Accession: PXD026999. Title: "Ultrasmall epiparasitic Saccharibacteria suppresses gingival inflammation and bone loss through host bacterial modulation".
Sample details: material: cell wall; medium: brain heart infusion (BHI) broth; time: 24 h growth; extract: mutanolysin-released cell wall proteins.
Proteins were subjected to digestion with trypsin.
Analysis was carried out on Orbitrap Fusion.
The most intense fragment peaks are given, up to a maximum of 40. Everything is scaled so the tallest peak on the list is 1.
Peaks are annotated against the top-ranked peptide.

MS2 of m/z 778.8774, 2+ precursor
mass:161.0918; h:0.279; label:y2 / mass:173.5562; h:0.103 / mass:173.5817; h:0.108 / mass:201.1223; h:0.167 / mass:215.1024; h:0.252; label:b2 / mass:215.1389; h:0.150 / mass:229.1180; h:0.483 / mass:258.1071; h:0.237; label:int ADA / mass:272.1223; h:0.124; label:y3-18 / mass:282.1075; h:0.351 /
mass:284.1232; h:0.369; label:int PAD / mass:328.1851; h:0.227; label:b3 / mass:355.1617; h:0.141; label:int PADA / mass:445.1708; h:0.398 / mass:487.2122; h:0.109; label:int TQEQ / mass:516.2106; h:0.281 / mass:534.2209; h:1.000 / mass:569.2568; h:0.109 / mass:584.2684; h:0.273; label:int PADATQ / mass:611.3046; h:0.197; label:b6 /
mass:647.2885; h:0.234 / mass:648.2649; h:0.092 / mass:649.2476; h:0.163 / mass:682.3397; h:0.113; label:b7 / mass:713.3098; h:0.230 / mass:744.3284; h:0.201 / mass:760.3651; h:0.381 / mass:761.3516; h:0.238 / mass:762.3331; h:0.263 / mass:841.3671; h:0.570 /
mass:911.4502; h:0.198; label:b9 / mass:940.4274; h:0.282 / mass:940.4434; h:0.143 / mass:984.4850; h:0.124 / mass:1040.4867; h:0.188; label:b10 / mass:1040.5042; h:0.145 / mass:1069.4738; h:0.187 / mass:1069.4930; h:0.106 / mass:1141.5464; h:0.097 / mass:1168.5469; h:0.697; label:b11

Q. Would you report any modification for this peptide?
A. No, nothing to report.

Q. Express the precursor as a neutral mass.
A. 1555.740 Da [(m/z − 1.00728) × 2].

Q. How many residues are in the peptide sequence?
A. Its length is 15 residues.

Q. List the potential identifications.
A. VDLPADATQEQVEAA
Estimated confidence: 99%
Other contenders: none close